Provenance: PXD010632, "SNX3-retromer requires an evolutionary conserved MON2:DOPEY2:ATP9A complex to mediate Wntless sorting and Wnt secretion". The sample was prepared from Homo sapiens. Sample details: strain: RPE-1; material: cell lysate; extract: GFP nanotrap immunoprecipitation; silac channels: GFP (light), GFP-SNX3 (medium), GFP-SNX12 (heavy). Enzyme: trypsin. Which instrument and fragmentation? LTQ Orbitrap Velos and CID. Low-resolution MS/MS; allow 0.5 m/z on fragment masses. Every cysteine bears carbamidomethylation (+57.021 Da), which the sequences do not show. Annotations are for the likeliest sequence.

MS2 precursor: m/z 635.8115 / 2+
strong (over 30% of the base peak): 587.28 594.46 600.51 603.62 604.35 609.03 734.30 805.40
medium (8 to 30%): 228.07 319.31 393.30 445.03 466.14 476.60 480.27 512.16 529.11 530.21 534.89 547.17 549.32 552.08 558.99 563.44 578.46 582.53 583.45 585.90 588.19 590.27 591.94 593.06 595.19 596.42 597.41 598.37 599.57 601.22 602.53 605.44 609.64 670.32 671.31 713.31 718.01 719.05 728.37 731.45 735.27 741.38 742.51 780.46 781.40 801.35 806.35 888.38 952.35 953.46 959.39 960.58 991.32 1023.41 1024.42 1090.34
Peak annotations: 393.30 [y3 +LVR[Label:13C(6)]] | 530.21 [y4 +H] | 587.28 [y5 +G] | 734.30 [y6 +M[Oxidation]] | 805.40 [y7 +A] | 952.35 [y8 +F] | 1023.41 [y9 +A] | 466.14 [b4] | 741.38 [b7 +AM[Oxidation]G] | 991.32 [b9 +HL] | 1090.34 [b10 +V] | 512.16 [y4-H2O or y9++] | 588.19 [y5 M+1] | 735.27 [y6 M+1] | 742.51 [b7 M+1] | 806.35 [y7 M+1] | 953.46 [y8 M+1]
Proposed sequence: SCAFAM[Oxidation]GHLVR[Label:13C(6)] - 0.99
Modified residues: oxidation on M6 and a heavy SILAC label on R11
Molecular formula: C47[13C]6H85N17O15S2
Calculated mass: 1269.6054 Da
Error: +2.4 ppm
Share of listed intensity explained: 33%
Bonds covered: 9 of 10
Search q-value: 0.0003